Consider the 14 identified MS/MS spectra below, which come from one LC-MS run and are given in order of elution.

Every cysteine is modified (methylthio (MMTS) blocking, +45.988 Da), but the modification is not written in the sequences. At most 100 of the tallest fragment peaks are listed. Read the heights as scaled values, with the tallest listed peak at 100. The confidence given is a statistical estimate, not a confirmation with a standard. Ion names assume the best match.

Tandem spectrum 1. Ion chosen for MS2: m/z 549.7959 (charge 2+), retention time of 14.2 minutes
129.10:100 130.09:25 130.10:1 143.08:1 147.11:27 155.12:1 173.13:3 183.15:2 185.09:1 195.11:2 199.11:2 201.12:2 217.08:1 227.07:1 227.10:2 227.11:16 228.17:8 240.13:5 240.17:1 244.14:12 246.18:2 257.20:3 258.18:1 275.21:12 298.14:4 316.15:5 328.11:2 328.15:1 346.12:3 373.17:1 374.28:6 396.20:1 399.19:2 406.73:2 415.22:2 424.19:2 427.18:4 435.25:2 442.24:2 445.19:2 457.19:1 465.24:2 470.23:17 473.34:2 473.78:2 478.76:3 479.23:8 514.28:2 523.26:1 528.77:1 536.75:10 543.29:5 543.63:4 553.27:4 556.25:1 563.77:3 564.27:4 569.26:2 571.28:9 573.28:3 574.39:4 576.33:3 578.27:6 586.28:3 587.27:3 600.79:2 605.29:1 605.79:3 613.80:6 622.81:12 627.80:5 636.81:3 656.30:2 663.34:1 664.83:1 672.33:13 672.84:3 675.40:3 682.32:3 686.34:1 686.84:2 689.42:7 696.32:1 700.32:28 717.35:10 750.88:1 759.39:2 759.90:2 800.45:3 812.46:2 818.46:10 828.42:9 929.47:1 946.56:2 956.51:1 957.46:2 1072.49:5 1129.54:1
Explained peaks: y1 = 147.11, y2 = 246.18, y6 = 576.33, y7 = 675.40, y8 = 812.46, y8^2 = 406.73, y9^2 = 435.25, y10 = 956.51, y10^2 = 478.76, y11^2 = 514.28, b2 = 143.08, b5 = 424.19, b6 = 523.26, y1-18 = 129.10, y1-17 = 130.09, y2-18 = 228.17, a5 = 396.20
ID: AASGHVATTGVK (fairly confident)
PTMs: none | Monoisotopic mass: 1097.5829 Da | Precursor error: -5.2 ppm | Matched intensity: 35% | Bond coverage: 8 of 11
Probably mixed in: SRPETEKEDTVVKK (3+, m/z 549.29): b2 = 244.14, y2 = 275.21, y3 = 374.28, b4 = 470.23, y4 = 473.34, b5 = 571.28, y5 = 574.39, y6 = 689.42, b6 = 700.32, y7 = 818.46, b7 = 828.42, y8 = 946.56, b8 = 957.46, b9 = 1072.49

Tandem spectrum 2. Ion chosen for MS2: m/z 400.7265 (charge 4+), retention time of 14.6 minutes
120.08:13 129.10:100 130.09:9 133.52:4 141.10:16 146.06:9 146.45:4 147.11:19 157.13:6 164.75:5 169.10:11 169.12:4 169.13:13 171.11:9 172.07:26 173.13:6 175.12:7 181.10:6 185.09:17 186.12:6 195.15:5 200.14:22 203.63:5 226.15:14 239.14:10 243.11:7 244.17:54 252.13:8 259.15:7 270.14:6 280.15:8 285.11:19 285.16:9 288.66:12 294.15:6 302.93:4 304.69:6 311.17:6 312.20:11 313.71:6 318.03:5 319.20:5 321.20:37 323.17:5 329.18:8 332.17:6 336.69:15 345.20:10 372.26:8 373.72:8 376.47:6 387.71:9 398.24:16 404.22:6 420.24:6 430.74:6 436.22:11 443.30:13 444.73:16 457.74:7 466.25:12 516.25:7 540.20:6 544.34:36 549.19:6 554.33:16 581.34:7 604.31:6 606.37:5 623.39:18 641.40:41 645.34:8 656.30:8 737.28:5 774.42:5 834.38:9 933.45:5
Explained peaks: y1 = 147.11, y2 = 244.17, y3 = 372.26, y4 = 443.30, y5 = 544.34, y6 = 641.40, y6^2 = 321.20, b2^2 = 129.10, b5 = 604.31, b7 = 774.42, b7^2 = 387.71, b8^2 = 444.73, y1-17 = 130.09, y2-18 = 226.15, y6-18 = 623.39, y6-18^2 = 312.20, b4-17 = 516.25, b5-17^2 = 294.15, b8-17^2 = 436.22, int. AP-28 = 141.10, int. AP = 169.10, int. LG = 171.11, int. GN = 172.07, int. AK = 200.14, int. GNA = 243.11, int. APT-18 = 252.13, int. APT = 270.14, int. LGN = 285.16, int. PTAK = 398.24
ID: KKM(+15.99)EALGNAPTAKPK (confident)
PTMs: oxidation on M3 | Monoisotopic mass: 1598.8814 Da | Precursor error: -2.8 ppm | Matched intensity: 60% | Bond coverage: 10 of 14

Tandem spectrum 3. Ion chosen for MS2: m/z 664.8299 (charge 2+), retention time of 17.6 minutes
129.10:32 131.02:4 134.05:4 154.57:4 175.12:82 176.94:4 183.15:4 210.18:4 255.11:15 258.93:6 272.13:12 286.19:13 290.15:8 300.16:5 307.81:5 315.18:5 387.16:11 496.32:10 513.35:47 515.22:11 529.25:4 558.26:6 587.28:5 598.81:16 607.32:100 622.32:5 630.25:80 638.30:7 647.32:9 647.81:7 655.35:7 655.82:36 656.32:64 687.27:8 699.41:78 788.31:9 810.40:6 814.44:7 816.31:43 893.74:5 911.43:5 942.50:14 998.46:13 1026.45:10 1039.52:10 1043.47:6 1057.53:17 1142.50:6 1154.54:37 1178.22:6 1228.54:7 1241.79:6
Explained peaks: y1 = 175.12, y4 = 513.35, y6 = 699.41, y7 = 814.44, y9 = 942.50, y10 = 1057.53, y11^2 = 607.32, b2 = 272.13, b3 = 387.16, b5 = 515.22, b6 = 630.25, b7 = 687.27, b8 = 816.31, b10 = 1026.45, b11 = 1154.54, y2-17 = 286.19, y4-17 = 496.32, y10-18 = 1039.52, y11-17^2 = 598.81, b2-17 = 255.11, a8 = 788.31, a10 = 998.46, p-18^2 = 655.82, p-17^2 = 656.32
ID: DRDGADGEPIKR (confident)
PTMs: none | Monoisotopic mass: 1327.6480 Da | Precursor error: -2.1 ppm | Matched intensity: 80% | Bond coverage: 9 of 11

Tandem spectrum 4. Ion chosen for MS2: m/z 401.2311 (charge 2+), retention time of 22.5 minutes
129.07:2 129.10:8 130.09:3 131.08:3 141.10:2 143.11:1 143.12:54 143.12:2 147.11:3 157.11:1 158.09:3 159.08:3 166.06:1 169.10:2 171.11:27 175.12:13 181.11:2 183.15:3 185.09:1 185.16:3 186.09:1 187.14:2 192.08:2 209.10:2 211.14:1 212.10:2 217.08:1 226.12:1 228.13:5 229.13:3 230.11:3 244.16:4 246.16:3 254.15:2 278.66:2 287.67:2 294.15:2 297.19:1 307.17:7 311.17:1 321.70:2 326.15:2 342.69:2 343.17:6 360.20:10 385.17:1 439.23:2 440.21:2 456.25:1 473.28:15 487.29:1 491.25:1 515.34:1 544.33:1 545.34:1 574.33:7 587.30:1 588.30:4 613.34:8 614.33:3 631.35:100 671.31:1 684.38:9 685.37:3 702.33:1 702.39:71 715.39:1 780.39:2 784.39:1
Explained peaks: y1 = 175.12, y2 = 246.16, y3 = 360.20, y4 = 473.28, y5 = 574.33, y5^2 = 287.67, y6 = 631.35, y7 = 702.39, b2 = 171.11, b3 = 228.13, y1-18 = 157.11, y1-17 = 158.09, y2-17 = 229.13, y3-17 = 343.17, y4-17 = 456.25, y5-18^2 = 278.66, y6-18 = 613.34, y6-17 = 614.33, y6-18^2 = 307.17, y7-18 = 684.38, y7-18^2 = 342.69, b4-18 = 311.17, a2 = 143.12, int. AG = 129.07, int. GT-28 = 131.08, int. GT = 159.08, int. NA = 186.09, int. AGT-18 = 212.10, int. AGT = 230.11
ID: VAGTLNAR (confident)
PTMs: none | Monoisotopic mass: 800.4505 Da | Precursor error: -3.5 ppm | Matched intensity: 82% | Bond coverage: 7 of 7

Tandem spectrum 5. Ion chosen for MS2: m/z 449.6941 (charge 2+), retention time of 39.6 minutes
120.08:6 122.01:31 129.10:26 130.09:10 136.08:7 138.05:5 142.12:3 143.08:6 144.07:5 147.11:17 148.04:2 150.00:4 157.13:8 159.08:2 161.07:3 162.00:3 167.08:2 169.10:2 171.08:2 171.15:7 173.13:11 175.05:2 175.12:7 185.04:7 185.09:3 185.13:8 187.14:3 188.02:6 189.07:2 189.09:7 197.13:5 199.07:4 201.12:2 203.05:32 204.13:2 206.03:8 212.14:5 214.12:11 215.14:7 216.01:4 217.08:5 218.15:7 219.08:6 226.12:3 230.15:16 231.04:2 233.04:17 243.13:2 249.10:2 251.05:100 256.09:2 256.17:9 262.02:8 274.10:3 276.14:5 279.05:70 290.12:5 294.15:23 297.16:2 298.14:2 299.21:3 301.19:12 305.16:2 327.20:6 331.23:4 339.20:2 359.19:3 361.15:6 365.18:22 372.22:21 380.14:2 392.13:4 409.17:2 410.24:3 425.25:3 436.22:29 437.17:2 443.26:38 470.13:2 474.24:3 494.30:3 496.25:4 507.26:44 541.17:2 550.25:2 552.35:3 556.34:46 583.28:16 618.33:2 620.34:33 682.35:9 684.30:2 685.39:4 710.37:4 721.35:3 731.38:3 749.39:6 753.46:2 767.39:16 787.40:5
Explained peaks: y1 = 147.11, y2 = 294.15, y3 = 365.18, y4 = 436.22, y5 = 507.26, y6 = 620.34, y7 = 749.39, b2 = 279.05, b3 = 392.13, y1-18 = 129.10, y1-17 = 130.09, y2-64 = 230.15, y2-18 = 276.14, y3-64 = 301.19, y4-64 = 372.22, y5-64 = 443.26, y6-64 = 556.34, y7-64 = 685.39, y7-18 = 731.38, a1 = 122.01, a2 = 251.05, int. AA = 143.08, int. LA-28 = 157.13, int. LA = 185.13, int. AAA = 214.12, int. EL-28 = 215.14, int. AM(+15.99) = 219.08, int. EL = 243.13, int. LAA = 256.17, int. AAM(+15.99) = 290.12, int. LAAA = 327.20, int. AAAM(+15.99) = 361.15
ID: CELAAAM(+15.99)K (confident)
PTMs: oxidation on M7 | Monoisotopic mass: 897.3758 Da | Precursor error: -2.4 ppm | Matched intensity: 66% | Bond coverage: 7 of 7

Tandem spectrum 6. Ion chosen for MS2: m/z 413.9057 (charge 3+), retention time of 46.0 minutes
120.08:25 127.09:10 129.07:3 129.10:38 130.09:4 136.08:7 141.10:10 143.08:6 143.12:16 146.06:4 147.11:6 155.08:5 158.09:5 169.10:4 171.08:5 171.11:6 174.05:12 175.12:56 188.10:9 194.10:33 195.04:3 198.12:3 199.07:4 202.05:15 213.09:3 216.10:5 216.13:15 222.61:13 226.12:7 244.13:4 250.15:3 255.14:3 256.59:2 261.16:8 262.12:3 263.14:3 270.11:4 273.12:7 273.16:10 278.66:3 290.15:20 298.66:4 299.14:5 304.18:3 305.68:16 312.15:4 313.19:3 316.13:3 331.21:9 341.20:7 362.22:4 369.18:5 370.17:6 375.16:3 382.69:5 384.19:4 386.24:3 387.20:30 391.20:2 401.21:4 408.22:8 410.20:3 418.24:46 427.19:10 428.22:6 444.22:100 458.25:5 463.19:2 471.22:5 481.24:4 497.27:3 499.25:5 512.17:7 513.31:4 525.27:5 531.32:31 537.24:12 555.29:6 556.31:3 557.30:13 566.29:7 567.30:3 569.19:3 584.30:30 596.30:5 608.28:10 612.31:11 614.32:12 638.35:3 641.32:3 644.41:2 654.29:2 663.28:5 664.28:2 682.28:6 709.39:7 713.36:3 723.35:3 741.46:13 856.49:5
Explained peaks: y1 = 175.12, y3 = 331.21, y4 = 418.24, y5 = 531.32, y6 = 644.41, y7 = 741.46, y8 = 856.49, b2 = 169.10, b5 = 499.25, b6 = 596.30, b6^2 = 298.66, b7 = 709.39, y1-17 = 158.09, y4-17 = 401.21, b5-18 = 481.24, a2 = 141.10, int. SGV-18 = 226.12, int. SGV = 244.13, int. PSK = 313.19, int. PSKDP = 525.27, int. PSKDPL = 638.35
ID: APSKDPLLSGVR (confident)
PTMs: none | Monoisotopic mass: 1238.6983 Da | Precursor error: -2.4 ppm | Matched intensity: 25% | Bond coverage: 8 of 11

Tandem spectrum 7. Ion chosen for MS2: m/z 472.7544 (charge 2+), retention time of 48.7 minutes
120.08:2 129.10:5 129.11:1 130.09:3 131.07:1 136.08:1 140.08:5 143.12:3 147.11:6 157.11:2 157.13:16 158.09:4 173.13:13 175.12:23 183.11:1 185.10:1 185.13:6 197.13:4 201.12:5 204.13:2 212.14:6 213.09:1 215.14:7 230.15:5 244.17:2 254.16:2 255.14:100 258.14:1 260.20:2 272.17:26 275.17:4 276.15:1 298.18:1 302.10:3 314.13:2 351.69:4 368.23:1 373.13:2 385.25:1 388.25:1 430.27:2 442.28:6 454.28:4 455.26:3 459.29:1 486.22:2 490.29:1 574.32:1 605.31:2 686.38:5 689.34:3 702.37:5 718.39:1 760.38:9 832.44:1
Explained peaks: y1 = 147.11, y2 = 204.13, y3 = 275.17, y4 = 388.25, y5 = 459.29, y5^2 = 230.15, y6 = 574.32, y7 = 689.34, y8 = 760.38, b2 = 185.13, b5 = 486.22, y1-18 = 129.10, y1-17 = 130.09, y3-17 = 258.14, a2 = 157.13
ID: ALADDALAGK (confident)
PTMs: none | Monoisotopic mass: 943.4975 Da | Precursor error: -3.4 ppm | Matched intensity: 20% | Bond coverage: 8 of 9

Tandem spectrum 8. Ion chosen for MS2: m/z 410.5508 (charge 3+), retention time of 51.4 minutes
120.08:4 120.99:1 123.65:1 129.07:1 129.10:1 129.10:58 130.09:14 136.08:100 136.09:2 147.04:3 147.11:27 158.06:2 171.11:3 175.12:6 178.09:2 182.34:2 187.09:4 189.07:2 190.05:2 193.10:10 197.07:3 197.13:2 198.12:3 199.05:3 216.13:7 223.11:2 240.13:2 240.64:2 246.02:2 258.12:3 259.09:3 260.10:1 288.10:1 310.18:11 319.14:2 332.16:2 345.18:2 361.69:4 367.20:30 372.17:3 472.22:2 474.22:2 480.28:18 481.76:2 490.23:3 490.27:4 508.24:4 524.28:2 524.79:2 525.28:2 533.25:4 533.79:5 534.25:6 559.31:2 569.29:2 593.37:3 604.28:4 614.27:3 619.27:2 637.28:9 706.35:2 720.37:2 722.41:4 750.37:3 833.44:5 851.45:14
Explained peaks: y1 = 147.11, y2 = 310.18, y3 = 367.20, y4 = 480.28, y4^2 = 240.64, y5 = 593.37, y6 = 722.41, y7 = 851.45, y8^2 = 490.27, y9^2 = 533.79, b4 = 508.24, b5 = 637.28, b5^2 = 319.14, b6 = 750.37, y1-18 = 129.10, y1-17 = 130.09, y7-18 = 833.44, y8-17^2 = 481.76, y9-18^2 = 524.79, y9-17^2 = 525.28, b4-18 = 490.23, b5-18 = 619.27, a2 = 223.11, int. LG = 171.11, int. SK-18 = 198.12, int. SK = 216.13, int. EE = 259.09, int. SKE = 345.18, int. EEL = 372.17, int. SKEE = 474.22, Imm-Y = 136.08
ID: YSKEELLGYK (confident)
PTMs: none | Monoisotopic mass: 1228.6340 Da | Precursor error: -2.7 ppm | Matched intensity: 79% | Bond coverage: 9 of 9

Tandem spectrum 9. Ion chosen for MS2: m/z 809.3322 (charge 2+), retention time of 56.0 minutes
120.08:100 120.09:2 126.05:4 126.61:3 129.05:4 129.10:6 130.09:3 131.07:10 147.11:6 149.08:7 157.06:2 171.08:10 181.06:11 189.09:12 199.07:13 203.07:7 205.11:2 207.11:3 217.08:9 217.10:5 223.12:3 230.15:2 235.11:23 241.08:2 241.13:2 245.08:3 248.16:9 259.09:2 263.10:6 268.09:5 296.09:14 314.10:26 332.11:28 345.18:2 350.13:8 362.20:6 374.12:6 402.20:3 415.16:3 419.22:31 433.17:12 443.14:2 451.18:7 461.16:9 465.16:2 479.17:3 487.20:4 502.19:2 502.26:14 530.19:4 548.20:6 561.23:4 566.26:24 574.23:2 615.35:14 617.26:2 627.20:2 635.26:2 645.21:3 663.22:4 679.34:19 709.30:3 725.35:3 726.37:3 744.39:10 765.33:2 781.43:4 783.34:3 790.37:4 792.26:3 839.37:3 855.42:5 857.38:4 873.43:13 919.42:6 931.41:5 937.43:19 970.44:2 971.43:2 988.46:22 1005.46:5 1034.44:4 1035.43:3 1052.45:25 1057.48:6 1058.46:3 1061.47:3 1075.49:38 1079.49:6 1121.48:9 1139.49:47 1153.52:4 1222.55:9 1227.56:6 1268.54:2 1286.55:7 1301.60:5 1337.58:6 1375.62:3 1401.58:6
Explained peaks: y1 = 147.11, y2 = 248.16, y3 = 362.20, y4 = 419.22, y5 = 566.26, y6 = 679.34, y8 = 937.43, y9 = 1052.45, y10 = 1139.49, y11 = 1286.55, y12 = 1401.58, b2 = 217.08, b3 = 332.11, b4 = 479.17, y1-18 = 129.10, y1-17 = 130.09, y2-18 = 230.15, y3-17 = 345.18, y4-17 = 402.20, y5-64 = 502.26, y6-64 = 615.35, y7-64 = 744.39, y7-18 = 790.37, y8-64 = 873.43, y8-18 = 919.42, y9-64 = 988.46, y9-18 = 1034.44, y9-17 = 1035.43, y10-64 = 1075.49, y10-18 = 1121.48, y11-64 = 1222.55, y11-18 = 1268.54, y11-17^2 = 635.26, y12-64 = 1337.58, b2-18 = 199.07, b3-18 = 314.10, b5-18 = 548.20, b6-18 = 663.22, b7-18 = 792.26, a2 = 189.09, a4 = 451.18, int. SD = 203.07, int. FS-28 = 207.11, int. FS-18 = 217.10, int. FS = 235.11, int. EE-18 = 241.08, int. DE = 245.08, int. EE = 259.09, int. DF = 263.10, int. SDF = 350.13, int. DEE = 374.12, int. DFSD = 465.16, Imm-F = 120.08
ID: ESDFSDEELM(+15.99)GNTK (confident)
PTMs: oxidation on M10 | Monoisotopic mass: 1616.6512 Da | Precursor error: -0.8 ppm | Matched intensity: 76% | Bond coverage: 11 of 13

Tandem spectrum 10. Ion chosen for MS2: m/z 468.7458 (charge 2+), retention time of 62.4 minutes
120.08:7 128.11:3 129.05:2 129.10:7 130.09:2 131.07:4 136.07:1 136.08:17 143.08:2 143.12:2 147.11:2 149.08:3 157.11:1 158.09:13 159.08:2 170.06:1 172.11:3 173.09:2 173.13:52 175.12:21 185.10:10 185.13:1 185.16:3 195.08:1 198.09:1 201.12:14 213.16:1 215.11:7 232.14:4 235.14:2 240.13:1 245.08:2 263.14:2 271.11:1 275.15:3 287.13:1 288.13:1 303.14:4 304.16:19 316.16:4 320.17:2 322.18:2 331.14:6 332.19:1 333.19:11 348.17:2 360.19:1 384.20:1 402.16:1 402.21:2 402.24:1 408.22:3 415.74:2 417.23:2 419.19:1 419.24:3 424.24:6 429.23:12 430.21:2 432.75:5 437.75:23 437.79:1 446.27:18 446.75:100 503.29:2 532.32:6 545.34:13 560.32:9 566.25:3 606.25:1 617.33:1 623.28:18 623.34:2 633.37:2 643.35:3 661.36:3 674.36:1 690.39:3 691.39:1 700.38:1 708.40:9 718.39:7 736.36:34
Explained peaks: y1 = 175.12, y2 = 304.16, y3 = 419.19, y4 = 566.25, y5 = 623.28, y6 = 736.36, b2 = 201.12, y1-18 = 157.11, y1-17 = 158.09, y2-17 = 287.13, y3-17 = 402.16, y5-17 = 606.25, a2 = 173.13, Imm-F = 120.08
ID: TVLGFDER (fairly confident)
PTMs: none | Monoisotopic mass: 935.4712 Da | Precursor error: +6.2 ppm | Matched intensity: 33% | Bond coverage: 6 of 7

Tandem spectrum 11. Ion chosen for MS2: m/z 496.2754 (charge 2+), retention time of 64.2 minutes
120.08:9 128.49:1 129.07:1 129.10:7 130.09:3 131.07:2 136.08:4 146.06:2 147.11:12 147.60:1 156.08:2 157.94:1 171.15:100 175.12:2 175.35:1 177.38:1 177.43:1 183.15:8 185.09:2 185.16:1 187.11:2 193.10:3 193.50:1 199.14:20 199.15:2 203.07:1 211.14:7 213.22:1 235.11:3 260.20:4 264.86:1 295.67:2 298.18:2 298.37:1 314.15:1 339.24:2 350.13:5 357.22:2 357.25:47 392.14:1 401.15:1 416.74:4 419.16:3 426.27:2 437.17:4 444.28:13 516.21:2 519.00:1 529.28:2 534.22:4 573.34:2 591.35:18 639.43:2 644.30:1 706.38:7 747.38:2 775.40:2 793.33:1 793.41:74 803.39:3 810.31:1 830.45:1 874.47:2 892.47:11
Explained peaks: y1 = 147.11, y2 = 260.20, y3 = 357.25, y4 = 444.28, y5 = 591.35, y6 = 706.38, y7 = 793.41, y8 = 892.47, b2 = 199.14, y1-18 = 129.10, y1-17 = 130.09, y3-18 = 339.24, y4-18 = 426.27, y5-18 = 573.34, y7-18 = 775.40, y8-18 = 874.47, a2 = 171.15, int. PL-28 = 183.15, int. SP = 185.09, int. VS = 187.11, int. SD = 203.07, int. PL = 211.14, int. FS = 235.11, int. SPL = 298.18, int. SDF = 350.13, int. SDFS = 437.17, Imm-F = 120.08
ID: VVSDFSPLK (confident)
PTMs: none | Monoisotopic mass: 990.5386 Da | Precursor error: -2.4 ppm | Matched intensity: 85% | Bond coverage: 8 of 8

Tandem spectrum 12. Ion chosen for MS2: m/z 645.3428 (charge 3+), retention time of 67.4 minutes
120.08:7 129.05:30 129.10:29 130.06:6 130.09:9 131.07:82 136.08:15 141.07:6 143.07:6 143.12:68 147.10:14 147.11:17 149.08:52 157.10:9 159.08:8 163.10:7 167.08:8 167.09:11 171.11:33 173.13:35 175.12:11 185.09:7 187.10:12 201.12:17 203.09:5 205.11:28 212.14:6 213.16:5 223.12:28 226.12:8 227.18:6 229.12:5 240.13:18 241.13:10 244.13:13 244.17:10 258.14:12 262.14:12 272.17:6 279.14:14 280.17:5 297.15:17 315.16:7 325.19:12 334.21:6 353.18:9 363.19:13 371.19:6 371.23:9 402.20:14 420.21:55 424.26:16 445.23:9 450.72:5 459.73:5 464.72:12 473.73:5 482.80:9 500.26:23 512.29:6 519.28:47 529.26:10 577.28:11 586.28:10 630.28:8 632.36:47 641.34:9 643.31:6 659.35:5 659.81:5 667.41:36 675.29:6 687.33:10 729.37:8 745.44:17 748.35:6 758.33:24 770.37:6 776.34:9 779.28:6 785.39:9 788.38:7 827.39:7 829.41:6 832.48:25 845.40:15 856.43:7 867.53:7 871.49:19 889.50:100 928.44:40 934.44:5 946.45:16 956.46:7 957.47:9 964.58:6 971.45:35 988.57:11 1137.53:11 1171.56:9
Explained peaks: y1 = 147.11, y2 = 262.14, y3 = 363.19, y4 = 420.21, y5 = 519.28, y6 = 632.36, y7 = 745.44, y8 = 832.48, y9 = 889.50, y10 = 988.57, b2 = 171.11, b5 = 529.26, b6 = 586.28, b7 = 687.33, b8 = 788.38, b9 = 845.40, b10 = 946.45, b10^2 = 473.73, y1-18 = 129.10, y1-17 = 130.09, y2-18 = 244.13, y4-18 = 402.20, y9-18 = 871.49, b8-18 = 770.37, b9-18 = 827.39, b10-18 = 928.44, b10-18^2 = 464.72, b13-18 = 1171.56, a2 = 143.12, a3 = 258.14, int. GT-18 = 141.07, int. VG = 157.10, int. GT = 159.08, int. TV-28 = 173.13, int. TV = 201.12, int. LV = 213.16, int. LL = 227.18, int. GTVG = 315.16, int. GSLL = 371.23
ID: AVDKDGTTGTVGSLLVGTDK (fairly confident)
PTMs: none | Monoisotopic mass: 1933.0004 Da | Precursor error: +3.2 ppm | Matched intensity: 50% | Bond coverage: 16 of 19

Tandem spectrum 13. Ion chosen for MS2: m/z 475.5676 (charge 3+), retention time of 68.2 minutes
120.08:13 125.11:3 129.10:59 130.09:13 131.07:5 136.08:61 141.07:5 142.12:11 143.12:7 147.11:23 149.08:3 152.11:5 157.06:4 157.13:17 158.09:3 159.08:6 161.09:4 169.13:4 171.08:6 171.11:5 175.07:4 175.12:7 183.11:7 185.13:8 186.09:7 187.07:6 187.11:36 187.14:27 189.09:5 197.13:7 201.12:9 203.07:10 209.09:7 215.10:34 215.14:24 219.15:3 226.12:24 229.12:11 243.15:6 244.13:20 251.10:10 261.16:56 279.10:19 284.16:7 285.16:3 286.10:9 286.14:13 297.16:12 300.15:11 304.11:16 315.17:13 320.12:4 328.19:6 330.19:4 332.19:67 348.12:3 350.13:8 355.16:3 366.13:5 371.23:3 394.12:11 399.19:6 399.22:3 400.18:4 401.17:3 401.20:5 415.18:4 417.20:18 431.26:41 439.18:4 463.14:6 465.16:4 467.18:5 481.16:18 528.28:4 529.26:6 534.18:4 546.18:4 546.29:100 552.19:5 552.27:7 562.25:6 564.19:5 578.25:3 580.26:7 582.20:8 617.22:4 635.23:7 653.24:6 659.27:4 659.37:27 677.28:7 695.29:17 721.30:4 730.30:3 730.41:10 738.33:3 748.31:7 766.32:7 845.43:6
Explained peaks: y1 = 147.11, y2 = 261.16, y3 = 332.19, y4 = 431.26, y5 = 546.29, y6 = 659.37, y6^2 = 330.19, y7 = 730.41, y8 = 845.43, b2 = 215.14, b4 = 417.20, b5 = 580.26, b6 = 695.29, b7 = 766.32, y1-18 = 129.10, y1-17 = 130.09, y2-18 = 243.15, y2-17 = 244.13, y3-17 = 315.17, y5-18 = 528.28, y5-17 = 529.26, b2-18 = 197.13, b3-18 = 284.16, b4-18 = 399.19, b5-18 = 562.25, b6-18 = 677.28, b7-18 = 748.31, a2 = 187.14, a5 = 552.27, a7 = 738.33, int. VA-28 = 143.12, int. AL-28 = 157.13, int. AN-28 = 158.09, int. DA-28 = 159.08, int. TS-28 = 161.09, int. TS-18 = 171.08, int. VA = 171.11, int. SD-28 = 175.07, int. AL = 185.13, int. AN = 186.09, int. DA = 187.07, int. DV-28 = 187.11, int. TS = 189.09, int. LD-28 = 201.12, int. SD = 203.07, int. DV = 215.10, int. LD = 229.12, int. DY-28 = 251.10, int. DY = 279.10, int. VAN = 285.16, int. TSD-18 = 286.10, int. DVA = 286.14, int. DAL = 300.15, int. TSD = 304.11, int. LDV = 328.19, int. SDY-18 = 348.12, int. YDA = 350.13, int. SDY = 366.13, int. DYD = 394.12, int. ALDV = 399.22, int. DVAN = 400.18, int. DALD = 415.18, int. DYDA = 465.16, int. TSDY = 467.18, int. SDYD = 481.16, Imm-Y = 136.08
ID: LTSDYDALDVANK (confident)
PTMs: none | Monoisotopic mass: 1423.6831 Da | Precursor error: -1.5 ppm | Matched intensity: 83% | Bond coverage: 10 of 12

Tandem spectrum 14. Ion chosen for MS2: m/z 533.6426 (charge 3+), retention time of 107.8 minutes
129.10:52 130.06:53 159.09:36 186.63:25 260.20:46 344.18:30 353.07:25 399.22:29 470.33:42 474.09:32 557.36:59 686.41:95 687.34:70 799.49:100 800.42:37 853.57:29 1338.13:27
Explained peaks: y2 = 260.20, y4 = 470.33, y5 = 557.36, y6 = 686.41, y7 = 799.49, b6 = 687.34, b6^2 = 344.18, b7 = 800.42, y1-18 = 129.10, Imm-W = 159.09
ID: KLGSDWLLESPILK (fairly confident)
PTMs: none | Monoisotopic mass: 1597.9079 Da | Precursor error: -1.2 ppm | Matched intensity: 72% | Bond coverage: 6 of 13

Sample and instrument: The sample is from Marchantia polymorpha. The protein sample was treated with trypsin for digestion. The fragmentation method was HCD, and the measurements were made on Orbitrap Exploris 480.